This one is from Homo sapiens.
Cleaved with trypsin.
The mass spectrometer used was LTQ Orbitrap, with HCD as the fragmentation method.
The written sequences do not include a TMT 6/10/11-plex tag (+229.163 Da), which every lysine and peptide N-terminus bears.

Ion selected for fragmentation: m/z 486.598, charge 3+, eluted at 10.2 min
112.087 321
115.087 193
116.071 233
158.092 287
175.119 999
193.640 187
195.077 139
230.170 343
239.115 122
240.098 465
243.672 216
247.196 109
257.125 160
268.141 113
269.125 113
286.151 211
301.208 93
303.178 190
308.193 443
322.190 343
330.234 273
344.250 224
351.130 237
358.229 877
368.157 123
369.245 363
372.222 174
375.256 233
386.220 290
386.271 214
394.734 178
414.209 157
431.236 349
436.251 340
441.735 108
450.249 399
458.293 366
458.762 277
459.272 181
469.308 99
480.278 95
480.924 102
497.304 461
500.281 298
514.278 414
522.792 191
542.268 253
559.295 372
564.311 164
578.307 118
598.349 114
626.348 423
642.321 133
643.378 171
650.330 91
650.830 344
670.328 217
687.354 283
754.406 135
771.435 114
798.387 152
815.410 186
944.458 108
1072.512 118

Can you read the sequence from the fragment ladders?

Taking the precursor at m/z 486.598 with its charge of 3+, we get a neutral mass of 1456.772 Da.

y ions in order from the C-terminus, measured from water plus a proton (19.018):
y1 175.119: +156.101 = R
y2 303.178: +128.059 = Q
y3 431.236: +128.058 = Q
y4 559.295: +128.059 = Q
y5 687.354: +128.059 = Q
y6 815.410: +128.056 = Q
y7 944.458: +129.048 = E
y8 1072.512: +128.054 = Q
The last y ion falls 385.27 short of MH+, which corresponds to R with the terminal +229.16

For the b series, read from the N-terminus and start from a proton (1.007):
b1 386.271: +385.264 = R with the terminal +229.16
b3 643.378: +257.107 = a mass that would fit A + W, or E + Q
b4 771.435: +128.057 = Q

Answer: the peptide is RQEQQQQQR, with calculated mass 1456.770 Da.

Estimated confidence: very high
Labelled peaks: 175.119 y1, 303.178 y2, 431.236 y3, 559.295 y4, 687.354 y5, 815.410 y6, 944.458 y7, 1072.512 y8, 386.271 b1, 193.640 b1++, 643.378 b3, 322.190 b3++, 771.435 b4, 386.220 b4++, 450.249 b5++, 514.278 b6++, 578.307 b7++, 158.092 y1-NH3, 286.151 y2-NH3, 414.209 y3-NH3, 542.268 y4-NH3, 670.328 y5-NH3, 798.387 y6-NH3, 497.304 b2-NH3, 626.348 b3-NH3, 754.406 b4-NH3, 441.735 b5-NH3++, 480.924 prec-NH3+++, 257.125 internal-QQ, 112.087 imm R-NH3, 230.170 tag ion